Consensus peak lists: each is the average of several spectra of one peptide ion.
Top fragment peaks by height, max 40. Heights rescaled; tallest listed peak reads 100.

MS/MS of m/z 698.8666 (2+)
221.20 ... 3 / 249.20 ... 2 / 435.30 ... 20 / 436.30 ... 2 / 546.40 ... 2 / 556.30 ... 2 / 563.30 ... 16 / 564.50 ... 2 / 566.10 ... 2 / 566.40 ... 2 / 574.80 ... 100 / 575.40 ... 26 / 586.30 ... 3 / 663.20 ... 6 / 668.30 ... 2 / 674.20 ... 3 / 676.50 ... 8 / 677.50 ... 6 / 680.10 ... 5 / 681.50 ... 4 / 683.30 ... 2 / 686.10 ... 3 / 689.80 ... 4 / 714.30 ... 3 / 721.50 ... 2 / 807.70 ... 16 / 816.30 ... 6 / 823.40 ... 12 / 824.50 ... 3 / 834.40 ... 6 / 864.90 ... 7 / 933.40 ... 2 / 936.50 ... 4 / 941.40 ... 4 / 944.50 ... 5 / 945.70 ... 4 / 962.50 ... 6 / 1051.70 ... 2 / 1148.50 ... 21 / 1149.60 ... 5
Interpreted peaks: 435.30 (y3+ +PYR), 563.30 (y4+ +Q), 676.50 (y5+ +L), 823.40 (y6+ +F), 936.50 (y7+ +I), 1148.50 (y9+ +PD), 574.80 (y9++), 249.20 (b2+ +TF), 834.40 (b7+), 962.50 (b8+ +Q), 556.30 (b5-H2O+), 944.50 (b8-H2O+), 221.20 (a2+), 689.80 (precursor-H2O++), 436.30 (y3+ isotope), 824.50 (y6+ isotope), 1149.60 (y9+ isotope)
Possible identities:
  TFPDIFLQPYR (prob. 99%)
Mods: none | Chemical formula: C68H97N15O17 | Calculated monoisotopic mass: 1395.7187 Da | Bonds covered: 6 of 10 | From protein: Brefeldin A resistance protein (bfr1, P41820) | Position in protein: 154-164 | Taxon: Schizosaccharomyces pombe | Residues the ladder does not order: T1-F2, P3-D4, P9-R11

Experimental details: The sample was obtained from Schizosaccharomyces pombe. The peptide ions were fragmented by CID. Fragments were measured at unit resolution, so match them within 0.5 m/z.